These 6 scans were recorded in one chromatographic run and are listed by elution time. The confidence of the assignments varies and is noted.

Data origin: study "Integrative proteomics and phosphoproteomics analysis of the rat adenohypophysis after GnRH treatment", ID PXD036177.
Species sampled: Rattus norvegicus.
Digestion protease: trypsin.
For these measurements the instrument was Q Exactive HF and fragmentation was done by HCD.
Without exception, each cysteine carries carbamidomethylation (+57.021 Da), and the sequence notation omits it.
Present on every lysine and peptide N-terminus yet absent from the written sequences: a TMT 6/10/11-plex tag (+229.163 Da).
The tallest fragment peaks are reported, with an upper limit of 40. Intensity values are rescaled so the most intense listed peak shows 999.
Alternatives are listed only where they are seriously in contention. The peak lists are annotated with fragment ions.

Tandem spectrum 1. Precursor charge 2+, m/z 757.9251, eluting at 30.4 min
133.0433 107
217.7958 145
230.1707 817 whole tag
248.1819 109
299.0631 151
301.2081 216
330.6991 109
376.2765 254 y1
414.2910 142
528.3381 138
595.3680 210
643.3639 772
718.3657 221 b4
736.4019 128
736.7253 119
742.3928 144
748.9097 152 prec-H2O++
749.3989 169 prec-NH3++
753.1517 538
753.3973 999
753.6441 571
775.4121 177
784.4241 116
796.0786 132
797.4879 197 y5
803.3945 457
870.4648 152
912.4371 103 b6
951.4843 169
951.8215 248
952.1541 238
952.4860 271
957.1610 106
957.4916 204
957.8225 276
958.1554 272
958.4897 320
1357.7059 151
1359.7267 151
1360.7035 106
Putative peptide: LEMDGHLNK
Match confidence: 90%
Could also be: none close
Mass error: +1.8 ppm; Matched intensity: 19%; Protein: 45 kDa calcium-binding protein (Sdf4, Q91ZS3); Neutral mass: 1513.836 Da; Residues the ladder does not order: L1-D4, G5-H6, L7-N8

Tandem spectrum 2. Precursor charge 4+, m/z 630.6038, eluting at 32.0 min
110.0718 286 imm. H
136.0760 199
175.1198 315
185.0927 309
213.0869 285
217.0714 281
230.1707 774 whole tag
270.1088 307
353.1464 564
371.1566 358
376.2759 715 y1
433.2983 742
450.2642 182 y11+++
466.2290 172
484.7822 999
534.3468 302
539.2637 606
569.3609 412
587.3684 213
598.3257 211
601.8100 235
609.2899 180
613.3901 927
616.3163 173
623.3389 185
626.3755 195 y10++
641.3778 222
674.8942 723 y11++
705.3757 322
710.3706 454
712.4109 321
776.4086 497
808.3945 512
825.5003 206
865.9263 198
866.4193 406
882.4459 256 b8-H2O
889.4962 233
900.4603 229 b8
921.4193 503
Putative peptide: APPGSSSSIASPPVSTPVTGHK
Match confidence: 60%
Could also be: none close
Neutral mass: 2518.386 Da

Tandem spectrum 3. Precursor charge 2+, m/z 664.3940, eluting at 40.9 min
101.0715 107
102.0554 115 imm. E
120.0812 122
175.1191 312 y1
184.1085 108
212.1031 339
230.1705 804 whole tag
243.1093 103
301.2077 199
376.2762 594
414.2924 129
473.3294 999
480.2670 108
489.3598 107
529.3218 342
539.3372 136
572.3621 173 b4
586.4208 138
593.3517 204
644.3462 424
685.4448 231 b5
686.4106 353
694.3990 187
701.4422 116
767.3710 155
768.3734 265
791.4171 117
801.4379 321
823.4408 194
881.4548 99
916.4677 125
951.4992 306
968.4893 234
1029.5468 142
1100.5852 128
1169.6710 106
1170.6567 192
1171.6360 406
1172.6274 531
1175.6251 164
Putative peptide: TGAIIPELER
Match confidence: 90%
Could also be: none close
Mass error: +1.8 ppm; Matched intensity: 16%; Neutral mass: 1326.773 Da; Residues the ladder does not order: T1-I4, P6-E9
Another precursor seems to contribute: SYLTEQVNQDLPK (3+, m/z 665.04): y1 376.2762, y2 473.3294, b2 480.2670, b3 593.3517, b4 694.3990, y4 701.4422, b5 823.4408, b6 951.4992

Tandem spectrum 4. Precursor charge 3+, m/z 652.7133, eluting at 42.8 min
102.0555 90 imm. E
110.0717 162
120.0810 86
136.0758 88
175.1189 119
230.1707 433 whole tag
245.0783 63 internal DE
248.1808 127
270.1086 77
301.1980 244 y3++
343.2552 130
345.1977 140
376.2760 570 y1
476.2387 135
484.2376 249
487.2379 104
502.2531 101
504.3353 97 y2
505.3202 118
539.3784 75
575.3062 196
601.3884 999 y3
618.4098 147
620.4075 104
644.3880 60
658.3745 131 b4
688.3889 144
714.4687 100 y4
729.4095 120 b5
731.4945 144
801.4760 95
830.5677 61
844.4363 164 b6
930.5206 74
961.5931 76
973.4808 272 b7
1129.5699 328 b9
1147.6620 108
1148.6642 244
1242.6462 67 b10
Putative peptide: QNSVADEVGLLPQK
Match confidence: 99%
Could also be: none close
Mass error: +4.5 ppm; Matched intensity: 54%; Protein: Similar to SUN2 (Predicted), isoform CRA_a (Sun2, A6HST7); Neutral mass: 1955.118 Da; Residues the ladder does not order: Q1-V4, V8-G9
Another precursor seems to contribute: DMVILEK (2+, m/z 653.40): b2 476.2387, y2 505.3202, b3 575.3062, b4 688.3889, b5 801.4760, b6 930.5206, y6 961.5931

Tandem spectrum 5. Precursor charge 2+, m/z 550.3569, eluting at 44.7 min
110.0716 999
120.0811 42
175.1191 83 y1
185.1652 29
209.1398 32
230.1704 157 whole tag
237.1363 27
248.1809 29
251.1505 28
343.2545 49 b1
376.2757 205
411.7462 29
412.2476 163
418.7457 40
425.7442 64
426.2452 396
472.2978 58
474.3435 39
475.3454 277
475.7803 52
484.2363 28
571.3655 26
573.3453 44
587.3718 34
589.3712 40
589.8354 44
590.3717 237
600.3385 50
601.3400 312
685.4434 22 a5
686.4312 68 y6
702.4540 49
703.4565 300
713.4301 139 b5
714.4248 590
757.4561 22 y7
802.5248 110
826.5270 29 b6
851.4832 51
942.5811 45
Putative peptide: LAVEALVR
Match confidence: 55%
Could also be: LLQEIVR (prob. 20%)
Another sequence also explains some of the peaks.
Neutral mass: 1098.699 Da

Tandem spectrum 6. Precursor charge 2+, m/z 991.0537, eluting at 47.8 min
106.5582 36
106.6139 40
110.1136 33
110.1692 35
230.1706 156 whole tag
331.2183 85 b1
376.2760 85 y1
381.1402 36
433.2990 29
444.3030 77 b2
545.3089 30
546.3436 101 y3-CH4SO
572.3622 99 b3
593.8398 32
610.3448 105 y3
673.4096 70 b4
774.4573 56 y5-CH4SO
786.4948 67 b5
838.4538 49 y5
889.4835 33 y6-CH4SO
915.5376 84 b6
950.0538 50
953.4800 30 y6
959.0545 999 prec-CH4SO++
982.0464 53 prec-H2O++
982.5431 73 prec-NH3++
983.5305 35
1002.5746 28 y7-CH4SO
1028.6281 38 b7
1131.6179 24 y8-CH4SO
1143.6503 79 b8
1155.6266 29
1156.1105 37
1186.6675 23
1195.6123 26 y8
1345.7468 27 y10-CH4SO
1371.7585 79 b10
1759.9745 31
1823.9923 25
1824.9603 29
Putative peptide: TLQTLEIDLDSM(ox)K
Match confidence: 99%
Could also be: none close
Mass error: +3.7 ppm; Matched intensity: 83%; Protein: Keratin, type I cytoskeletal 18 (Krt18, Q5BJY9); Neutral mass: 1980.093 Da; Residues the ladder does not order: L9-D10, S11-M12